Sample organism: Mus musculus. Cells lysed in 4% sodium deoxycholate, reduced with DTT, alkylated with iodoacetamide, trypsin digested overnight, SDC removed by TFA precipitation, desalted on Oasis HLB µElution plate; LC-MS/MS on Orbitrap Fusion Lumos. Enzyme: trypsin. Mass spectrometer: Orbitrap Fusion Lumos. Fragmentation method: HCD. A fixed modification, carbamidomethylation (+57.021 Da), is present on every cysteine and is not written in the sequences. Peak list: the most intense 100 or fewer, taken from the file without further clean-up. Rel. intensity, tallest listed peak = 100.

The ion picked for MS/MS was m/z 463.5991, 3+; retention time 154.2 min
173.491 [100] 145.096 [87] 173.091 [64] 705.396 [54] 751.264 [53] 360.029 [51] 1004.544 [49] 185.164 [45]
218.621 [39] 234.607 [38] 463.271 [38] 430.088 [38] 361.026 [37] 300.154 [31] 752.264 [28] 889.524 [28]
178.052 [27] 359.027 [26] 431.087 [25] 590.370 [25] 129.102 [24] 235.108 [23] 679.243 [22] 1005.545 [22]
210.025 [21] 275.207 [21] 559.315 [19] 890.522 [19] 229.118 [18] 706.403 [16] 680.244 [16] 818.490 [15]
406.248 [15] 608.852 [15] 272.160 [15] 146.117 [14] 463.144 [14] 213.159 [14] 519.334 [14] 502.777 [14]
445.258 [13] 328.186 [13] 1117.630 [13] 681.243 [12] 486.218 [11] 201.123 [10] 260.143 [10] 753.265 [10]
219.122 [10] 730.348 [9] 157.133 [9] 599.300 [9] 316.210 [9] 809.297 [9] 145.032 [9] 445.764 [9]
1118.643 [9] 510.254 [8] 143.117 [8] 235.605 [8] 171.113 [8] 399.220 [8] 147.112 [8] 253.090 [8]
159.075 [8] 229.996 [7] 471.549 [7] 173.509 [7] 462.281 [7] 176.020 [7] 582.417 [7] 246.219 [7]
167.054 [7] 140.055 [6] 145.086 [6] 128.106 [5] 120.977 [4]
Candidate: TAVLDAIDALMKK 99%
Modifications: none | Elemental formula: C61H109N15O19S | Precursor error: +0.7 ppm | Share of listed intensity explained: 39% | Protein: Ran GTPase-activating protein 1 (Rangap1, P46061) | Residues: 490-502 | Taxon: Mus musculus
Annotated peaks: 129.102 -> y1-H2O; 145.096 -> a2; 147.112 -> y1; 173.091 -> b2; 272.160 -> b3; 275.207 -> y2; 300.154 -> internal LDA; 328.186 -> internal VLD; 406.248 -> y3; 445.258 -> y8²⁺; 445.764 -> y8²⁺ isotope; 502.777 -> y9²⁺; 519.334 -> y4; 559.315 -> y10²⁺; 590.370 -> y5; 608.852 -> y11²⁺; 705.396 -> y6; 706.403 -> y6 isotope; 818.490 -> y7; 889.524 -> y8; 890.522 -> y8 isotope; 1004.544 -> y9; 1005.545 -> y9 isotope; 1117.630 -> y10